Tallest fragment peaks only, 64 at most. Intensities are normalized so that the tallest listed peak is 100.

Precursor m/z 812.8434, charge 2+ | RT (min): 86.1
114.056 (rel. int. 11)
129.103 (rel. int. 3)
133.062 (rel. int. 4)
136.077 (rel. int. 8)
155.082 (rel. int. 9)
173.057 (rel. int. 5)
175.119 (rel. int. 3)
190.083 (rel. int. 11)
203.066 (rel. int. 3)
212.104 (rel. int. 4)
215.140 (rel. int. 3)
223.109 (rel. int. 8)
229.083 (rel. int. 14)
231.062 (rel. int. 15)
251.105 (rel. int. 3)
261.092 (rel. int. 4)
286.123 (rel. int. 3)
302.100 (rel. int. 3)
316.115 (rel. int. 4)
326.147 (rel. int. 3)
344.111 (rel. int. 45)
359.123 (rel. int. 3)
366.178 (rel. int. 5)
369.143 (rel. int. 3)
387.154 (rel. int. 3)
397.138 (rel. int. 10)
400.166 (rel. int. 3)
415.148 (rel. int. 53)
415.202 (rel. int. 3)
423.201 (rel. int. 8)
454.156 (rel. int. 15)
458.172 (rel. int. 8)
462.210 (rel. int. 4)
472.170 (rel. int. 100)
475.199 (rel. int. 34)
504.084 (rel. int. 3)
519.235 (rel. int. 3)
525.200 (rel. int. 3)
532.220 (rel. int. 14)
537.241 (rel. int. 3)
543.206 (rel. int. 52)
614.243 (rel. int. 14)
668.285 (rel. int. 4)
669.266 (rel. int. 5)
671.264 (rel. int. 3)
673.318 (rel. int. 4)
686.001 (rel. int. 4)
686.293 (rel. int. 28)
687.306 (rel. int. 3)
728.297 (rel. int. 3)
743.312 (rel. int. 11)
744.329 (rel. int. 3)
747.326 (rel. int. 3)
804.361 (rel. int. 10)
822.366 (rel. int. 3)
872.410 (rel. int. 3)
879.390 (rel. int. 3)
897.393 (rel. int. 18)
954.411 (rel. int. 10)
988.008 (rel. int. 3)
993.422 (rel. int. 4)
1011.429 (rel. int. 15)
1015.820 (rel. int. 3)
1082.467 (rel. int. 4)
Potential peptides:
- [Acetyl]-ADDAGAAGGPGGPGGPGMGN [confident, 99%]
Monoisotopic mass: 1623.6583 Da
Precursor mass error: +8.5 ppm
Matched intensity: 84%
Bond coverage: 15 of 19
Protein match: Small ribosomal subunit protein uS5 (RPS2, P15880)
Species: Homo sapiens
Precursor neutral mass: 1623.672 Da
Ion assignments: 472.170 (b5), 415.148 (b4), 543.206 (b6), 344.111 (b3), 475.199 (y5), 686.293 (y8), 897.393 (y11), 1011.429 (y13), 231.062 (internal-DD), 454.156 (b5-H2O), 532.220 (y6), 614.243 (b7), 229.083 (b2), 114.056 (b1), 190.083 (y2), 743.312 (y9), 954.411 (y12), 397.138 (b4-H2O), 155.082 (internal-GP), 423.201 (internal-PGGPGG), 458.172 (y5-NH3), 366.178 (internal-PGGPG), 669.266 (y8-NH3), 173.057 (y2-NH3), 1082.467 (y14), 212.104 (internal-GGP), 316.115 (a3), 133.062 (y1), 525.200 (b6-H2O), 387.154 (a4), 203.066 (internal-DD-CO), 359.123 (internal-DDAG), 302.100 (internal-DDA), 286.123 (internal-PGM), 671.264 (b8), 728.297 (b9)

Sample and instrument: The sample is from Homo sapiens. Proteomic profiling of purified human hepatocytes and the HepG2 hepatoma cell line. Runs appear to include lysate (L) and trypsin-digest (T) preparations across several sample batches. Sample details: method: Q Exactive, LC-MS/MS. Peptides were fragmented with HCD.